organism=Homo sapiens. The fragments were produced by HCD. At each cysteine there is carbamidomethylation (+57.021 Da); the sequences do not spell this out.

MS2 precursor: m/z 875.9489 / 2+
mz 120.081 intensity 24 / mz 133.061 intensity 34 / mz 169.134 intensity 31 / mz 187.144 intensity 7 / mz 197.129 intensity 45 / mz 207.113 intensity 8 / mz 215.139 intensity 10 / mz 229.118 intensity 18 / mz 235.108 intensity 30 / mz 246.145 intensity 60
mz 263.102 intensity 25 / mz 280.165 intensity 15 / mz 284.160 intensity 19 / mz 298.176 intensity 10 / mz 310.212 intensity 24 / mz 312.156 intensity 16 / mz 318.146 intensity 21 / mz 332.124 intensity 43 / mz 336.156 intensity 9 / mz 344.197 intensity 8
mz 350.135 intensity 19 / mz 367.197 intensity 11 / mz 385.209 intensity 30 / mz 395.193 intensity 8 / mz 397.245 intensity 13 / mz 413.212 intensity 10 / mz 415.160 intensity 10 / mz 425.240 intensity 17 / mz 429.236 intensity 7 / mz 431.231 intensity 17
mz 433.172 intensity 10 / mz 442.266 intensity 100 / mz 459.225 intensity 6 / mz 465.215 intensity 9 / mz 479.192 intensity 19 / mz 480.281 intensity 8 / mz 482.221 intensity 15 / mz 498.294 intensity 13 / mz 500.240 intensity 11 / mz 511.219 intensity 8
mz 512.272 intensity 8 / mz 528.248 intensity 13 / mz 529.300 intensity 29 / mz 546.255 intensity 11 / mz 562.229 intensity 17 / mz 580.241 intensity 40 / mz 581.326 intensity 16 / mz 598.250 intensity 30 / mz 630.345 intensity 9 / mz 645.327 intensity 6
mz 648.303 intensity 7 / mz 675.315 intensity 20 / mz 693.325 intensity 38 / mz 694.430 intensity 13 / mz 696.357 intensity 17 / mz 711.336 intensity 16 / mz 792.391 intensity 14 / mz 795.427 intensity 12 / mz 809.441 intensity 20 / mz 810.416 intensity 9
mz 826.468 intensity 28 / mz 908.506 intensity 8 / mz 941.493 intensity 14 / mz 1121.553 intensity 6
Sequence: DFSFTIVDPVTSPVLN, 0.99
Mods: none | Elemental formula: C81H123N17O26 | Cleavages seen: 11 of 15 | From protein: Allergin-1 (MILR1, Q7Z6M3) | Location: 116-131 | Observed mass: 1749.883 Da | Residues the ladder does not order: D1-F2, F4-T5, P9-V10, P13-V14
Peak labels:
y(4) 442.266
y(2) 246.145
PV internal 197.129
b(3)-H2O 332.124
b(5)-H2O 580.241
b(6)-H2O 693.325
y(1) 133.061
PV-CO internal 169.134
b(5) 598.250
a(2) 235.108
PVTS internal 385.209
y(5) 529.300
y(8) 826.468
b(2) 263.102
PVL internal 310.212
immonium F 120.081
SFT-H2O internal 318.146
y(8)-NH3 809.441
b(4)-H2O 479.192
b(3) 350.135
SPV internal 284.160
y(2)-NH3 229.118
y(4)-NH3 425.240
PVTSPV internal 581.326
VDP internal 312.156
b(6) 711.336
PVT-H2O internal 280.165
y(9) 941.493
b(7)-H2O 792.391
SPVL internal 397.245
TI internal 215.139
PVT internal 298.176
y(6) 630.345
SFT internal 336.156
y(5)-NH3 512.272
TIVD internal 429.236
TI-CO internal 187.144
b(10) 1121.553